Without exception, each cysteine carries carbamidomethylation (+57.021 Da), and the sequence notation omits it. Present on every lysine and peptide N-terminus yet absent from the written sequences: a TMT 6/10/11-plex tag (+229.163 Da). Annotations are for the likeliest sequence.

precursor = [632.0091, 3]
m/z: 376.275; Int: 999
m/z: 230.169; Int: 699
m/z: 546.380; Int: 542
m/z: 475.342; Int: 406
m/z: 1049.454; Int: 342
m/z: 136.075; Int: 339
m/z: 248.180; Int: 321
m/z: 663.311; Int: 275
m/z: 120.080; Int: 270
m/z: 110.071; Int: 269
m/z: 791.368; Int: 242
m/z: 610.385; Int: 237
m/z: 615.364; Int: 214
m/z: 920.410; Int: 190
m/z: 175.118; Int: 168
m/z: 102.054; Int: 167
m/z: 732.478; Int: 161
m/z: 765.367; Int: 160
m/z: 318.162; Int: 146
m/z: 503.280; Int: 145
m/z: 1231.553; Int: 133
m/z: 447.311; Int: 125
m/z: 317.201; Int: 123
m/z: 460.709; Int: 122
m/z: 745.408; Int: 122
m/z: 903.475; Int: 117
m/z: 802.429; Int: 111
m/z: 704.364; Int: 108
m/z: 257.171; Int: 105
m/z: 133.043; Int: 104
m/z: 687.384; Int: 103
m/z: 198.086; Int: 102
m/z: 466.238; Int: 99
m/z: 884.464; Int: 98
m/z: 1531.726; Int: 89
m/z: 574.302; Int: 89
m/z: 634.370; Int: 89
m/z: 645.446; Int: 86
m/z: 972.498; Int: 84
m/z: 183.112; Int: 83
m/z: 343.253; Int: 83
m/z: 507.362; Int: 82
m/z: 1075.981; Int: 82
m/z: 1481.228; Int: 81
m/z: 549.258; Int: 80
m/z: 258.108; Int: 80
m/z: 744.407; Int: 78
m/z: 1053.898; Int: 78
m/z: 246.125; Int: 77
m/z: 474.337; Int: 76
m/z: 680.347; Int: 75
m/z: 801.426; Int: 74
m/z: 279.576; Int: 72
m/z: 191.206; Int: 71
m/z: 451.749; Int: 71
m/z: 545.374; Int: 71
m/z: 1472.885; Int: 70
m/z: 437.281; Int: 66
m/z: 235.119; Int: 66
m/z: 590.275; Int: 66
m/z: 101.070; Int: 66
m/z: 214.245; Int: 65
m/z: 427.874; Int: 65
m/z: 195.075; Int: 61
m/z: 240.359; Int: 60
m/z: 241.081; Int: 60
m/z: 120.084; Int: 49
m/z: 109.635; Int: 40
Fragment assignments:
101.07 → immonium Q
102.05 → immonium E
133.04 → immonium C(cam)
230.17 → tag ion
317.20 → b1
376.28 → y1
475.34 → y2
503.28 → b2
546.38 → y3
645.45 → y4
663.31 → b3
732.48 → y5
791.37 → b4
920.41 → b5
1049.45 → b6
1231.55 → b8-H2O
Interpretation: SWCQEELSVAVK
Estimated probability: 99%
Also possible: nothing close
Chemical formula: C78[13C]8H138N18[15N]2O25S; Monoisotopic mass: 1893.0072 Da; Precursor mass error: -0.9 ppm; Cleavages seen: 11 of 11; From protein: TOG domain-containing protein (GCN1, A0ABI7ZU50); Protein positions: 981-992; Precursor neutral mass: 1893.005 Da

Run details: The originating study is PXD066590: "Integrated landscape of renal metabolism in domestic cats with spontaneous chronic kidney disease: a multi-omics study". Material from Felis catus was analysed. Recorded for this sample: material: kidney cortex. For digestion, trypsin was used. These spectra were measured on Orbitrap Fusion Lumos.